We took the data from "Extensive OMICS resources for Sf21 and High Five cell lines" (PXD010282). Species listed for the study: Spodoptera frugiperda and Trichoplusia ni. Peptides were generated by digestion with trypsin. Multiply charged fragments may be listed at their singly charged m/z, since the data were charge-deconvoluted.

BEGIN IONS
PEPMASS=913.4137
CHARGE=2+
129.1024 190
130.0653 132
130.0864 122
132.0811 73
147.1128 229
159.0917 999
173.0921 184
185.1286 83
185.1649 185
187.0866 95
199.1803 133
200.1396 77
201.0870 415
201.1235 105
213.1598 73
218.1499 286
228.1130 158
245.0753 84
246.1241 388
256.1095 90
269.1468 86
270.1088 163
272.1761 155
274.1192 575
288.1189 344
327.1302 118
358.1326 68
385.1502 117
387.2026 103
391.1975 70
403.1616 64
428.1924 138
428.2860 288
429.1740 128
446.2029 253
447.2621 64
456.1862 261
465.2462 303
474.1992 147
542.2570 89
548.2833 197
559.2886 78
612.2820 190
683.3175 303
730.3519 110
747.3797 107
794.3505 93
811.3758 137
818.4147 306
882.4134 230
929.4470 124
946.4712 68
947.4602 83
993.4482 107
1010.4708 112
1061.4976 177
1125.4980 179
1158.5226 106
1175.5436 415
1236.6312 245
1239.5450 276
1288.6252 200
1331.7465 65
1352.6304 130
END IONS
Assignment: AESWLNDQAQAM[Oxidation]GW[Trp->Kynurenin]AK, probability 90%
Modifications: oxidation on M12 and oxidation to kynurenine on W14; Intensity explained: 76%; Bonds covered: 13 of 15; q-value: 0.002; Precursor neutral mass: 1824.813 Da
Explained peaks:
159.0917 immonium W
274.1192 SW internal
1175.5436 y11-CH4SO
201.0870 b2
246.1241 SW-CO internal
288.1189 b3
818.4147 y8-CH4SO
683.3175 y6
465.2462 y4
218.1499 y2
1239.5450 y11
456.1862 b4-H2O
446.2029 a4
882.4134 y8
147.1128 y1
1288.6252 y12-CH4SO
548.2833 y5-CH4SO
612.2820 y5
129.1024 y1-H2O
173.0921 a2
1125.4980 y10
1061.4976 y10-CH4SO
270.1088 b3-H2O
474.1992 b4
811.3758 y7
1352.6304 y12
429.1740 NDQA internal
130.0864 y1-NH3
385.1502 ESW-H2O internal
1010.4708 y9
993.4482 y9-NH3
747.3797 y7-CH4SO
201.1235 y2-NH3
387.2026 SWL internal
794.3505 y7-NH3
256.1095 SW-H2O internal
200.1396 y2-H2O
391.1975 y3-NH3
946.4712 y9-CH4SO
403.1616 ESW internal